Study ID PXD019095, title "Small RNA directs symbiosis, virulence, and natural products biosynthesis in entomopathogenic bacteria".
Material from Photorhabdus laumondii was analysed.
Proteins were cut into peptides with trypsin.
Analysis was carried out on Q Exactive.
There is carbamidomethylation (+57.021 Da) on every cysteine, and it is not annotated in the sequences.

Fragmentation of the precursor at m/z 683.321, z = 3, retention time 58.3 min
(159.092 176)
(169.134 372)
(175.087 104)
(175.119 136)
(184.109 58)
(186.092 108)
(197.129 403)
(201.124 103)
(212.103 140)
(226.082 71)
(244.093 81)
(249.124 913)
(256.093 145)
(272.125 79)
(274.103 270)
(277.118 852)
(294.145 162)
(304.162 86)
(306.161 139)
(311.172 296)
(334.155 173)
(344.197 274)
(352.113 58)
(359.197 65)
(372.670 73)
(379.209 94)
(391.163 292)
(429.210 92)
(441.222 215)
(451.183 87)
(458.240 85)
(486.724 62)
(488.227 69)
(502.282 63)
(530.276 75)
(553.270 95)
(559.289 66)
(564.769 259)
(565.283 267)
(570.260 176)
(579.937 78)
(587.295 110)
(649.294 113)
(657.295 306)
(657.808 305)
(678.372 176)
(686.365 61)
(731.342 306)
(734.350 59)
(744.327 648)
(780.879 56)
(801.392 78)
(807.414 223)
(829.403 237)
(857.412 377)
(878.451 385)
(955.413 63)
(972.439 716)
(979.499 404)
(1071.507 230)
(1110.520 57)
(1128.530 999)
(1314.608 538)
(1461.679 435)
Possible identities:
#1 FENPVFWGVDLSSEHER [99%]
PTMs: none
Formula: C93H130N24O29
Calculated mass: 2046.9436 Da
Share of listed intensity explained: 80%
Organism: Photorhabdus laumondii
Observed mass: 2046.941 Da
Order not fixed by the main ion series: F1-E2
Assignments:
(159.092 176) imm. W
(169.134 372) int. PV-CO
(175.087 104) n/a
(175.119 136) y1+
(184.109 58) int. NP-CO
(186.092 108) n/a
(197.129 403) int. PV
(201.124 103) int. LS
(212.103 140) int. NP
(226.082 71) int. EN-H2O
(244.093 81) int. EN
(249.124 913) a2+
(256.093 145) n/a
(272.125 79) int. GVD
(274.103 270) n/a
(277.118 852) b2+
(294.145 162) n/a
(304.162 86) y2+
(306.161 139) int. FW-CO
(311.172 296) int. NPV
(334.155 173) int. FW
(344.197 274) int. PVF
(352.113 58) n/a
(359.197 65) n/a
(372.670 73) y6++
(379.209 94) n/a
(391.163 292) b3+
(429.210 92) y7++
(441.222 215) y3+
(451.183 87) n/a
(458.240 85) int. NPVF
(486.724 62) y8++
(488.227 69) n/a
(502.282 63) n/a
(530.276 75) int. PVFW
(553.270 95) y14+++
(559.289 66) n/a
(564.769 259) y10++
(565.283 267) n/a
(570.260 176) y4+
(579.937 78) n/a
(587.295 110) int. PVFWG
(649.294 113) y11-NH3++
(657.295 306) y5+
(657.808 305) y11++
(678.372 176) n/a
(686.365 61) int. PVFWGV
(731.342 306) y12++
(734.350 59) b6+
(744.327 648) y6+
(780.879 56) y13++
(801.392 78) n/a
(807.414 223) n/a
(829.403 237) y14++
(857.412 377) y7+
(878.451 385) n/a
(955.413 63) y8-NH3+
(972.439 716) y8+
(979.499 404) n/a
(1071.507 230) y9+
(1110.520 57) y10-H2O+
(1128.530 999) y10+
(1314.608 538) y11+
(1461.679 435) y12+